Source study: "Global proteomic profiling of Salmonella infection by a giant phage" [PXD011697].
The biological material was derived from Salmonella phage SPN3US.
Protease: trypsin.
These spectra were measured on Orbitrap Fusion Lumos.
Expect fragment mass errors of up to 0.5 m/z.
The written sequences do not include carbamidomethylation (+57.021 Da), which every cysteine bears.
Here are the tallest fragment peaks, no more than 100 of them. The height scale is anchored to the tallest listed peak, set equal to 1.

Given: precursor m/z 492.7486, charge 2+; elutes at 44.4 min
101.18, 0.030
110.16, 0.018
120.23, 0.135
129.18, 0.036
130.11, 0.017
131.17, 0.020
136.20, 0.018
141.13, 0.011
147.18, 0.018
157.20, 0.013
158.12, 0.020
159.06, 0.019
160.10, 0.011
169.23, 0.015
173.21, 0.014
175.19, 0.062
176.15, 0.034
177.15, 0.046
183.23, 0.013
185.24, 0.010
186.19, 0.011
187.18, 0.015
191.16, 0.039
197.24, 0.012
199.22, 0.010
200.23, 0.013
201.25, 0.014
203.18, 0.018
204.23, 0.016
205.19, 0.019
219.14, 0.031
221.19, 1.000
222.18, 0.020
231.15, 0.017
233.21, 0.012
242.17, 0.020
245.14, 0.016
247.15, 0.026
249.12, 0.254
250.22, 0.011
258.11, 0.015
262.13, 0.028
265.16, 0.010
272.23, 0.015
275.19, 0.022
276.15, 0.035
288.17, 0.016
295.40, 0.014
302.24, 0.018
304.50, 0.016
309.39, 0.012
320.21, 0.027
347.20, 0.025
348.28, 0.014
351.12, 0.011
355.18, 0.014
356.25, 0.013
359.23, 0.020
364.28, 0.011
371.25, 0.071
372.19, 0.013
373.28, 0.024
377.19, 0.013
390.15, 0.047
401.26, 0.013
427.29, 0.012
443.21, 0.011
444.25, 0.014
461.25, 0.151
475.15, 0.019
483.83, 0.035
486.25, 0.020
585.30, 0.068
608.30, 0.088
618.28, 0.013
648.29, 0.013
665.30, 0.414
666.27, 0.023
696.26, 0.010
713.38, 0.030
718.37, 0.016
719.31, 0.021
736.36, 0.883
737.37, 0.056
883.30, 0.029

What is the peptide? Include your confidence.
TFAGFAQSR (secure, 99%)

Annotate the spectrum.
120.23  imm. F
175.19  y1
221.19  a2
249.12  b2
262.13  y2
320.21  b3
359.23  b4-H2O
390.15  y3
461.25  y4
483.83  parent-H2O++
608.30  y5
665.30  y6
666.27  y6 M+1
719.31  y7-NH3
736.36  y7
737.37  y7 M+1
883.30  y8

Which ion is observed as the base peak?
m/z 221.19: a2, the first 2 residues (TF), charge 1+, minus CO.

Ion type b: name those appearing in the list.
b2 and b3.